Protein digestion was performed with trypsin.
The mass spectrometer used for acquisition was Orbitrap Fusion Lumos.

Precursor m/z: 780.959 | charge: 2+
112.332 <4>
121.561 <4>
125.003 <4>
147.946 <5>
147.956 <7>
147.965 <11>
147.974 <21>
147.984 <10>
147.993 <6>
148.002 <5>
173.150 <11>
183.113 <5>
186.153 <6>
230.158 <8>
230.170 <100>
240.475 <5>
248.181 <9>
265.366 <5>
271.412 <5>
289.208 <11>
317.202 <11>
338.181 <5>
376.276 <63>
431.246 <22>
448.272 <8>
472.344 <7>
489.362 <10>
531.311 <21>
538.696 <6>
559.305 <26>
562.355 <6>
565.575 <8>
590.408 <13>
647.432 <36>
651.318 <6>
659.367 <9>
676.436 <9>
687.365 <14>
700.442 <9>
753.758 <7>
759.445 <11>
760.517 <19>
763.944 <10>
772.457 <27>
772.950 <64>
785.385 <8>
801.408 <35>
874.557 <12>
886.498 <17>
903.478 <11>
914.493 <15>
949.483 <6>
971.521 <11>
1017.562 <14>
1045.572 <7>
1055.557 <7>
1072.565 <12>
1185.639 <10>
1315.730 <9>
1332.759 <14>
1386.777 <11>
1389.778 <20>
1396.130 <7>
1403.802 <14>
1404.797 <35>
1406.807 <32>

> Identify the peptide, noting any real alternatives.
[TMT6plex]-SNQQNLGTIK[TMT6plex]
Assignment confidence: 0.99

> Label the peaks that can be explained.
376.276 -> y1; 489.362 -> y2; 590.408 -> y3; 647.432 -> y4; 760.517 -> y5; 874.557 -> y6; 317.202 -> b1; 431.246 -> b2; 559.305 -> b3; 687.365 -> b4; 801.408 -> b5; 914.493 -> b6; 971.521 -> b7; 1072.565 -> b8; 1185.639 -> b9; 289.208 -> a1; 531.311 -> a3; 659.367 -> a4; 886.498 -> a6; 772.457 -> precursor-NH3^2+; 230.170 -> cleaved tag

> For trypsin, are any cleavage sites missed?
There are none.

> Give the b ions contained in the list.
b1, b2, b3, b4, b5, b6, b7, b8 and b9.